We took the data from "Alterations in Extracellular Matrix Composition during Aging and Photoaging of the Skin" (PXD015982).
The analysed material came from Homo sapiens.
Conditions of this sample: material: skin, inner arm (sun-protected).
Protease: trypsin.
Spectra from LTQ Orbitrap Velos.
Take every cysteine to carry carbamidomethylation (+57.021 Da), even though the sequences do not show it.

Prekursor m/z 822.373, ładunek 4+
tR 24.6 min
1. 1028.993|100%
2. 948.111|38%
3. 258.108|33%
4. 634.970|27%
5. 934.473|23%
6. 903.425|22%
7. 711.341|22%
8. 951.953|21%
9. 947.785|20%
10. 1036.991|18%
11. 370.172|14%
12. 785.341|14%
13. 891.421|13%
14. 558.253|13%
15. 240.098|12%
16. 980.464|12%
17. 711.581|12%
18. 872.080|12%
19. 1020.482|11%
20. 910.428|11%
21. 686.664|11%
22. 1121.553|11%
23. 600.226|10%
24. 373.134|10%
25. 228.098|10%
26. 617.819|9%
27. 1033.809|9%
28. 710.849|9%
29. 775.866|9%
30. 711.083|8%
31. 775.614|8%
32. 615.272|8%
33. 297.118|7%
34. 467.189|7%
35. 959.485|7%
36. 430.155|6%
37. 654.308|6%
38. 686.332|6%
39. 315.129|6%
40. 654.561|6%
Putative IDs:
#1 GMP(+15.99)GSP(+15.99)GGP(+15.99)GSDGKPGPP(+15.99)GSQGESGRPGPP(+15.99)GPSGPR (confidence 0.25)
#2 something else (confidence 0.75)
Measured neutral mass: 3285.463 Da
Annotated peaks:
mz,ion
1028.993,y22++
258.108,internal P(+15.99)GS
634.970,y20+++
934.473,y10
903.425,y19++
951.953,y20++
947.785,y31+++
558.253,internal P(+15.99)GSDGK
240.098,internal P(+15.99)GS-H2O
980.464,y21++
872.080,y28+++
1020.482,y22-NH3++
686.664,y22+++ isotope
1121.553,y24++
373.134,internal P(+15.99)GSD
228.098,internal P(+15.99)GG
617.819,y13++
710.849,y15++
297.118,internal QGE-H2O
430.155,internal P(+15.99)GSDG
686.332,y22+++
315.129,internal QGE